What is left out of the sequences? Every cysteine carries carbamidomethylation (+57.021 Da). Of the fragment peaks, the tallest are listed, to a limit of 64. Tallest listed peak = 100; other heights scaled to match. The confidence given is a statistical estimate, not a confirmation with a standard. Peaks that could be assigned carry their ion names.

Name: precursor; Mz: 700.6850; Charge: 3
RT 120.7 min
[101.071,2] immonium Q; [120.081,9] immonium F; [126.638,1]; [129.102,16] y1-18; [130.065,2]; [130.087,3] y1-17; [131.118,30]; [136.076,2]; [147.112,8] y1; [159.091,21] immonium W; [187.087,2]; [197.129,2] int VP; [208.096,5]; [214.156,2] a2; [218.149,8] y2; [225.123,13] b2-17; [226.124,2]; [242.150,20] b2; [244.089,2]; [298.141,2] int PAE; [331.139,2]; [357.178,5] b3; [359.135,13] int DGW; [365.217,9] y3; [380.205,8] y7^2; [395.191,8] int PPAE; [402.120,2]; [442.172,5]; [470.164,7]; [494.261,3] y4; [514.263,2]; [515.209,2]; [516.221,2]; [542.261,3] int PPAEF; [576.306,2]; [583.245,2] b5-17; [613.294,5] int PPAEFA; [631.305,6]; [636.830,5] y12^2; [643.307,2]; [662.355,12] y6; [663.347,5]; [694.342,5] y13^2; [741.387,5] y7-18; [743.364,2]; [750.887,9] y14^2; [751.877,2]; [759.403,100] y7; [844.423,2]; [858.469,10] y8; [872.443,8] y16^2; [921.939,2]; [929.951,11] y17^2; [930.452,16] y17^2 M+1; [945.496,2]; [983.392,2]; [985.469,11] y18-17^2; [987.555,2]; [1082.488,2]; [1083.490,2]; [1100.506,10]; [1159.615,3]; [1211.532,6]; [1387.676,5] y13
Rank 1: LQDGWLDNGDKVPPAEFAK
Probability correct: 99%
Alternatives: none
Modifications: none
Formula: C95H142N24O30
Calculated mass: 2099.0324 Da
Error: +0.4 ppm
Bonds covered: 12 of 18
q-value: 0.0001
Precursor neutral mass: 2099.033 Da
Stretches of unproven order: L1-Q2, G4-W5, N8-K11, P14-A15

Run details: The digestion used trypsin. Recorded on Q Exactive.